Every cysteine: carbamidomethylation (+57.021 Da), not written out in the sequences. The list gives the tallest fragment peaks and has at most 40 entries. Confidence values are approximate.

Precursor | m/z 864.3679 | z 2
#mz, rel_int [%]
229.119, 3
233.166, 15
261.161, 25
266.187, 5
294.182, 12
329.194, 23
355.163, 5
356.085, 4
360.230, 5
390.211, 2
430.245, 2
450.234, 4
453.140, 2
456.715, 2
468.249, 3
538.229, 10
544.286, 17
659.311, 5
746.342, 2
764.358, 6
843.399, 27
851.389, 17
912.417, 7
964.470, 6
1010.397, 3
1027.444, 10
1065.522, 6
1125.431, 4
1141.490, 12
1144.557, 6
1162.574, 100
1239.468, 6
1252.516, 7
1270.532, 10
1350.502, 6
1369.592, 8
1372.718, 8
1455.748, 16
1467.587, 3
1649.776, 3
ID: LFVENDS(ph)PSDGGTPGR
Assignment confidence: 0.99
Other possibilities: none
Molecular formula: C69H107N20O30P | Calculated monoisotopic mass: 1726.7200 Da | Precursor mass error: +0.7 ppm | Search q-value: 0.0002 | Measured neutral mass: 1726.721 Da
What each peak is: 329.19 is y3; 430.25 is y4; 544.29 is y6; 659.31 is y7; 746.34 is y8; 843.40 is y9; 1010.40 is y10; 1125.43 is y11; 1239.47 is y12; 1467.59 is y14; 261.16 is b2; 360.23 is b3; 912.42 is y10-H3PO4; 456.72 is y10-H3PO4++; 1027.44 is y11-H3PO4; 1141.49 is y12-H3PO4; 1270.53 is y13-H3PO4; 1350.50 is y13-H2O; 1369.59 is y14-H3PO4; 233.17 is a2; 229.12 is int(VE)

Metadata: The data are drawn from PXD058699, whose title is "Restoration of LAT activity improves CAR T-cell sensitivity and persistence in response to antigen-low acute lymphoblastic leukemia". Sample origin: Homo sapiens. The protein sample was treated with trypsin for digestion. Analysis was carried out on Q Exactive HF-X. Peaks come from MaxQuant's processed lists, in which most multiply charged fragments are given as 1+.